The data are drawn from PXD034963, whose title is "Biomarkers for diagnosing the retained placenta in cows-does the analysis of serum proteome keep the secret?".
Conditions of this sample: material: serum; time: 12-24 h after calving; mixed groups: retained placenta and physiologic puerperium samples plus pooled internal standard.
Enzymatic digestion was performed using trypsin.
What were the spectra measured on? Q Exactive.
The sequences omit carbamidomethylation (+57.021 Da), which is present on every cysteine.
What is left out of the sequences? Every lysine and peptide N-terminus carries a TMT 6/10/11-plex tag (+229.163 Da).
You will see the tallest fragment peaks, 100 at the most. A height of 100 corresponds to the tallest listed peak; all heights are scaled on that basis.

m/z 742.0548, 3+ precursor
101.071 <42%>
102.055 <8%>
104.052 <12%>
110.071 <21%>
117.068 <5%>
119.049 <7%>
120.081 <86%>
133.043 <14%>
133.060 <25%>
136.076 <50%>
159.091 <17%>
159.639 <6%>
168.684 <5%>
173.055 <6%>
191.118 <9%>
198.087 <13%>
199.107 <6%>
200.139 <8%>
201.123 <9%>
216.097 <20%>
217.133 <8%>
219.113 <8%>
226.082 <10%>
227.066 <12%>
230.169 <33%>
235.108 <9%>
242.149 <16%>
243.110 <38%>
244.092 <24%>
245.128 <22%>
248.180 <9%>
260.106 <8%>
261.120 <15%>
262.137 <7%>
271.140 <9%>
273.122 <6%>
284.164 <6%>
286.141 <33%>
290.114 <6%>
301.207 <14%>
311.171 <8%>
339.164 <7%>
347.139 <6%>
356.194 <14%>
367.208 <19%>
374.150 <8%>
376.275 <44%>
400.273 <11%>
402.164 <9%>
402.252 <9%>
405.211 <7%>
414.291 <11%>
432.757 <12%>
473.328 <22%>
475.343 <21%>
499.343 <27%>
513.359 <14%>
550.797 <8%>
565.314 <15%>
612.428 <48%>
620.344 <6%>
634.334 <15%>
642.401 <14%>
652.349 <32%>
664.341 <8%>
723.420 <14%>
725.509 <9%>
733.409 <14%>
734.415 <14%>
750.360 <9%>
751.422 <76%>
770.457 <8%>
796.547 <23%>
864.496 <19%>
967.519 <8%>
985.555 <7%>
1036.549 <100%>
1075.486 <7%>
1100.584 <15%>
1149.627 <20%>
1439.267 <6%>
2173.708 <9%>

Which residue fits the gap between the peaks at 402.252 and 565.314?
The difference is 163.062, which corresponds to tyrosine (Y), residue mass 163.063.

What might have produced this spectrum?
{"ATYSVLGDILGSAMQNLQN": "firm, 99%"}

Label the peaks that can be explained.
101.07 (Imm-Q), 104.05 (Imm-M), 133.06 (y1), 136.08 (Imm-Y), 198.09 (int. GSA-H2O), 216.10 (int. GSA), 230.17 (cleaved tag), 243.11 (y2-H2O), 244.09 (y2-NH3), 261.12 (y2), 286.14 (int. LGD), 290.11 (int. SAM), 301.21 (b1), 347.14 (int. GSAM), 356.19 (y3-H2O), 374.15 (int. MQN), 402.25 (b2), 565.31 (b3), 634.33 (b4-H2O), 652.35 (b4), 723.42 (a5), 733.41 (b5-H2O), 751.42 (b5), 864.50 (b6), 1036.55 (b8), 1149.63 (b9)

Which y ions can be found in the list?
y1 and y2.

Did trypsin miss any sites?
No, none.

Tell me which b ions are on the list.
b1, b2, b3, b4, b5, b6, b8 and b9.